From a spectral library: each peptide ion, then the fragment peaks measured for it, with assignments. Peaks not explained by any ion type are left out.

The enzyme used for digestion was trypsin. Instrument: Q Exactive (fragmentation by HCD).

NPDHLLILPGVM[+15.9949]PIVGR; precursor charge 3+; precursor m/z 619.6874
110.071 11 imm H
127.087 3 int(PG-CO)
155.081 23 int(PG)
158.092 3 y1-NH3
175.119 10 y1
183.149 8 int(LP-CO)
199.180 4 int(LL-CO)
211.144 6 int(LP)
212.103 3 b2
215.114 3 y2-NH3
223.154 3 int(HL-CO)
227.175 4 int(LL)
232.140 7 y2
251.150 4 int(HL)
254.149 20 int(PGV)
271.176 9 y5++
312.694 7 y6-CH4SO++
314.180 3 y3-NH3
331.209 9 y3
344.694 5 y6++
350.144 3 int(PDH)
401.184 18 int(PGVM[+15.9949])
439.266 9 y9-CH4SO++
444.293 5 y4
463.227 5 int(PDHL)
464.184 7 b4
471.264 38 y9++
477.316 4 int(HLLI)
479.260 3 int(DHLL)
524.317 4 y5-NH3
541.344 100 y5
560.244 5 b5-NH3
576.313 8 int(PDHLL)
577.267 18 b5
624.381 19 y6-CH4SO
662.360 9 a6
673.334 8 b6-NH3
688.379 19 y6
690.355 40 b6
723.448 4 y7-CH4SO
775.445 6 a7
780.471 14 y8-CH4SO
786.411 5 b7-NH3
803.439 42 b7
844.474 10 y8
877.523 32 y9-CH4SO
916.523 21 b8
941.523 17 y9
1070.592 5 b10
P(correct): 99%

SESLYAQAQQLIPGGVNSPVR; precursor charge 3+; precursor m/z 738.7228
136.076 7 imm Y
155.081 3 int(PG)
173.128 3 int(SL-CO)
175.119 4 y1
183.113 2 int(SL-H2O)
189.087 4 a2
199.072 2 b2-H2O
200.103 4 int(AQ)
201.123 2 int(SL)
212.103 3 int(PGG)
217.082 9 b2
257.125 2 int(QQ)
286.103 7 b3-H2O
304.112 6 b3
328.160 5 int(QAQ)
363.165 2 int(YAQ)
371.241 3 y3
399.190 6 b4-H2O
417.201 2 b4
441.246 2 y4-NH3
441.743 22 y9++
458.272 4 y4
562.251 4 b5-H2O
572.315 5 y5
580.263 3 b5
633.287 2 b6-H2O
651.302 2 b6
728.406 5 y7
779.362 3 b7
785.427 15 y8
832.384 2 b8-H2O
850.400 3 b8
865.460 4 y9-NH3
882.478 100 y9
995.575 4 y10
1089.483 2 b10-NH3
1106.515 5 b10
1219.582 2 b11
P(correct): 99%

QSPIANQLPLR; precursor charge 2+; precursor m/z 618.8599
157.133 8 int(IA-CO)
158.092 7 y1-NH3
175.119 49 y1
183.149 63 int(PI-CO)
185.128 6 int(IA)
188.102 21 a2
198.087 39 b2-H2O
211.144 20 int(PI)
216.098 13 b2
282.179 10 int(PIA)
288.201 8 y2
296.124 18 b3-NH3
299.170 9 int(IAN)
368.226 14 y3-NH3
385.254 43 y3
409.207 14 b4-NH3
498.338 18 y4
511.309 25 y9++
609.846 18 precursor-H2O++
626.395 13 y5
740.441 42 y6
794.446 7 y7-NH3
811.475 100 y7
924.548 18 y8
1021.618 95 y9
P(correct): 99%

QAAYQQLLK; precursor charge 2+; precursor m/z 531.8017
129.102 32 y1-H2O
130.086 27 y1-NH3
136.076 100 imm Y
147.113 43 y1
172.108 18 a2
182.092 15 b2-H2O
183.076 11 b2-NH3
200.103 15 b2
207.112 27 int(AY-CO)
229.130 10 int(QQ-CO)
235.108 6 int(AY)
242.149 6 int(QL)
253.129 7 b3-H2O
254.113 6 b3-NH3
257.124 13 int(QQ)
260.196 23 y2
271.139 6 b3
292.128 13 int(YQ)
373.280 14 y3
416.191 6 b4-H2O
420.186 7 int(YQQ)
483.328 4 y4-H2O
484.310 10 y4-NH3
501.337 14 y4
522.795 30 precursor-H2O++
544.251 12 b5-H2O
545.239 6 b5-NH3
612.373 24 y5-NH3
629.397 26 y5
672.308 30 b6-H2O
785.390 19 b7-H2O
792.458 18 y6
863.496 23 y7
898.473 7 b8-H2O
934.526 6 y8
P(correct): 99%

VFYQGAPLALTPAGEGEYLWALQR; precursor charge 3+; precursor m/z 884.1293
120.081 43 imm F
136.075 46 imm Y
141.102 35 int(AP-CO)
159.091 15 imm W
169.097 36 int(AP)
175.119 40 y1
183.149 16 int(PL-CO)
185.128 9 int(LA)
187.070 11 int(GE)
187.144 8 int(LT-CO)
211.143 17 int(PL)
215.137 10 int(LT)
219.148 37 a2
226.118 29 int(GAP)
247.143 32 b2
282.181 35 int(APL)
292.128 30 int(YQ)
303.177 27 y2
327.165 12 int(TPAG)
349.149 9 int(YQG)
355.162 31 int(PAGE)
395.265 15 int(PLAL)
416.260 30 y3
487.297 73 y4
496.310 12 int(PLALT)
538.268 11 b4
541.224 21 int(PAGEGE)
649.294 9 b6-NH3
666.323 32 b6
673.377 100 y5
736.364 12 y13-H2O++
745.373 47 y13++
786.460 48 y6
876.466 19 b8
947.499 35 b9
949.523 62 y7
1060.573 12 b10
1078.571 19 y8
1135.588 61 y9
1143.614 9 b11-H2O
1264.630 19 y10
1321.654 53 y11
1392.693 19 y12
1489.741 99 y13
P(correct): 99%